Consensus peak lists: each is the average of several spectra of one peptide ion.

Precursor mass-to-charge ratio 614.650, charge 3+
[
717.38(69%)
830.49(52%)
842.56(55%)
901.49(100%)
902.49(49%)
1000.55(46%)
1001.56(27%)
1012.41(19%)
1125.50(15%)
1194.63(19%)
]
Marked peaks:
717.38	y6+
830.49	y7+
901.49	y8+
1000.55	y9+
1194.63	y11+
842.56	y15++
1012.41	b10+
1125.50	b11+
902.49	y8+ M+1
1001.56	y9+ M+1
Plausible peptides:
  GTTDC(+57.02)LGHVALVAQLMR	0.90
Mods: carbamidomethylation on C5
Molecular formula: C77H132N24O24S2
Calculated mass: 1840.9288 Da
Cleavages seen: 6 of 16
Order taken from the database: G1-T2, T3-L6, G7-H8, V12-R17

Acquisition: Organism: Zea mays. Fragmented using HCD. The fragment scans are low resolution (about ±0.5 m/z).